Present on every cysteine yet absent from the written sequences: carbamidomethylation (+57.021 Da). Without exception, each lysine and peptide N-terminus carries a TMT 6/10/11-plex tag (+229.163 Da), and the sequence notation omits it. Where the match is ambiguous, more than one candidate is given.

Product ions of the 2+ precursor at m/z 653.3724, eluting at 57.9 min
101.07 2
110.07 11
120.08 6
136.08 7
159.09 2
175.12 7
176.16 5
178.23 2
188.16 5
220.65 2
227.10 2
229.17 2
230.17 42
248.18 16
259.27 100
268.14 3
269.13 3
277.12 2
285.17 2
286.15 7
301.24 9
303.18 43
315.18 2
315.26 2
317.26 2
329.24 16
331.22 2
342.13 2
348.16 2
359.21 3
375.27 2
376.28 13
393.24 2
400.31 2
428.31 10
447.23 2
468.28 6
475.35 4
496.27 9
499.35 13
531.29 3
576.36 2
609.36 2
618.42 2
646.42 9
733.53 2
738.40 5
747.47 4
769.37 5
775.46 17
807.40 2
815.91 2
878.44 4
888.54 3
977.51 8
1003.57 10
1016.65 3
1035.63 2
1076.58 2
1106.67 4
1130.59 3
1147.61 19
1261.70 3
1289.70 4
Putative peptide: VVAFEIDQR (prob. 99%)
Mods: only the fixed ones; Theoretical neutral mass: 1304.7291 Da; Share of listed intensity explained: 46%; Bond coverage: 8 of 8; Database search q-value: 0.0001; From protein: Ribosomal RNA small subunit methyltransferase A (rsmA, P37468); Residues: 73-81; Taxon: Bacillus subtilis
What each peak is: 175.12 = y1 +R, 303.18 = y2 +Q, 531.29 = y4 +ID, 807.40 = y6 +FE, 878.44 = y7 +A, 977.51 = y8 +V, 329.24 = b1 +V, 428.31 = b2 +V, 499.35 = b3 +A, 646.42 = b4 +F, 775.46 = b5 +E, 888.54 = b6 +I, 1003.57 = b7 +D, 285.17 = y2-H2O, 286.15 = y2-NH3, 301.24 = a1, 400.31 = a2, 618.42 = a4, 747.47 = a5, 348.16 = AFE internal, 447.23 = VAFE internal, 101.07 = Q immonium, 120.08 = F immonium, 230.17 = intact tag

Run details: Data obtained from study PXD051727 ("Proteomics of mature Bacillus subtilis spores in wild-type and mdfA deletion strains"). The sample is from Bacillus subtilis PY79. Sample details: strain: PY79; material: mature spores; extract: high pH reversed-phase peptide fraction; fraction: 4. Proteolytic enzyme: trypsin. The spectra were recorded on Orbitrap Fusion.